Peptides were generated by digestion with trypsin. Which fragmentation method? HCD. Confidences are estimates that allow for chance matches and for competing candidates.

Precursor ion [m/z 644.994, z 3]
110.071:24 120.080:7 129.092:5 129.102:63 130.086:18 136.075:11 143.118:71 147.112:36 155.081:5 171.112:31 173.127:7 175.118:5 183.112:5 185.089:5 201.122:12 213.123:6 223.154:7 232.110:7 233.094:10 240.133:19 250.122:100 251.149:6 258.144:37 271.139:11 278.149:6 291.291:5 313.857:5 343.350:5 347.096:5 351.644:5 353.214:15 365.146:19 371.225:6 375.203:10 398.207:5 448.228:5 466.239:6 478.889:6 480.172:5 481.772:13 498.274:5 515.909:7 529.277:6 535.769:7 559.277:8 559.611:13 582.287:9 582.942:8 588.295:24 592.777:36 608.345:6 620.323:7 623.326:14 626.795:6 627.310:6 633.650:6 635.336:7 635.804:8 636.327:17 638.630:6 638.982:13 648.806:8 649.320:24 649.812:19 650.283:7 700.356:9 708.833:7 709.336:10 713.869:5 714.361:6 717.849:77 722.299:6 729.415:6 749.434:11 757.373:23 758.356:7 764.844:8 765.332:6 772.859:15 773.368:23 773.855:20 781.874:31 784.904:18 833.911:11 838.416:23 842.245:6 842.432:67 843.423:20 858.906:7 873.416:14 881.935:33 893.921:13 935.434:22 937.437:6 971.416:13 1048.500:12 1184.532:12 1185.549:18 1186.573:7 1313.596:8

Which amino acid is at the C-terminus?
K, lysine.

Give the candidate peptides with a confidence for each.
GLSLQHIGRPHSGIDDCK
Chance of being right: 99%

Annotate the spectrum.
immonium H 110.071; y1-H2O 129.102; y1-NH3 130.086; a2 143.118; y1 147.112; b2 171.112; int(LS-CO) 173.127; int(LS-H2O) 183.112; int(LS) 201.122; int(HI-CO) 223.154; y2-H2O 232.110; y2-NH3 233.094; b3-H2O 240.133; y2 250.122; int(HI) 251.149; b3 258.144; b4-H2O 353.214; y3 365.146; b4 371.225; int(SLQH) 466.239; y4 480.172; b9²⁺ 481.772; y15³⁺ 559.277; y15³⁺ 13C 559.611; y16³⁺ 588.295; y11²⁺ 592.777; p-H2O³⁺ 638.982; y12²⁺ 649.320; y6 650.283; y13-H2O²⁺ 708.833; y13-NH3²⁺ 709.336; y13²⁺ 717.849; b7 749.434; y14-H2O²⁺ 772.859; y14-NH3²⁺ 773.368; y14²⁺ 781.874; b15²⁺ 784.904; b16-NH3²⁺ 833.911; y15²⁺ 838.416; b16²⁺ 842.432; y16-NH3²⁺ 873.416; y16²⁺ 881.935; b17²⁺ 893.921; y9 971.416; y11 1184.532